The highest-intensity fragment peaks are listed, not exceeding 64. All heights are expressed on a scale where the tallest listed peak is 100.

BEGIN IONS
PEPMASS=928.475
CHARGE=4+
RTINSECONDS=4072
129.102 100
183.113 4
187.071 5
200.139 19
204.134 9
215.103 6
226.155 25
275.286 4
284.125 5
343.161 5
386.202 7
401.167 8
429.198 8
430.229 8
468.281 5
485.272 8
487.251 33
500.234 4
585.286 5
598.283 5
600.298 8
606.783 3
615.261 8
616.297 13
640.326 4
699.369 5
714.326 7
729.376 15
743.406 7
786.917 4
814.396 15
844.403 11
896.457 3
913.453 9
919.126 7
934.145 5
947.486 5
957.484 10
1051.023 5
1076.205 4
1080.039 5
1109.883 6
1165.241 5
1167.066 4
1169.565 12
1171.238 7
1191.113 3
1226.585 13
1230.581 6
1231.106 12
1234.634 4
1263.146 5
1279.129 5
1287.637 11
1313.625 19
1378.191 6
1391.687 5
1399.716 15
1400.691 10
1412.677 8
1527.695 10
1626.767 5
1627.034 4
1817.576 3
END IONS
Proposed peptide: AKGEVDVDVPKLEGDLKGPHVDVSGPDIDIEGPEGK
Posterior probability: 99%
Modifications: none; Elemental formula: C161H260N42O58; Monoisotopic mass: 3709.8687 Da; Source protein: Neuroblast differentiation-associated protein AHNAK (AHNAK, Q09666); Residues: 2400-2435; Residues the ladder does not order: A1-K2, G3-E4, P10-L12, E13-D15, L16-H20, P26-D27, P33-E34, G35-K36
Marked peaks:
129.102: y1-H2O
183.113: b2-NH3
187.071: GE internal
200.139: b2
204.134: y2
215.103: VD internal
226.155: PK internal
284.125: EGP internal
386.202: b4
401.167: GEVD internal
429.198: VDVD internal
430.229: y4
468.281: PKLE internal
485.272: b5
487.251: y5
585.286: y11++
598.283: y6-H2O
600.298: b6
616.297: y6
640.326: PKLEGD internal
699.369: b7
729.376: y7
814.396: b8
844.403: y8
913.453: b9
957.484: y9
1076.205: y31+++
1080.039: y21++
1169.565: y11
1171.238: y34+++
1191.113: b23-NH3++
1226.585: y12
1230.581: y24++
1234.634: b24-NH3++
1263.146: b25-NH3++
1313.625: y13
1399.716: y27++
1412.677: y14
1527.695: y15
1626.767: y16

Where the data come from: The biological material was derived from Homo sapiens. Recorded for this sample: clinical group: histologically normal; time: adult; material: testis; extract: basic reversed-phase peptide fractionation; method: basic reversed-phase fractionation, LTQ Orbitrap Elite; fraction: 04. Digested with trypsin. Peptide fragmentation: HCD.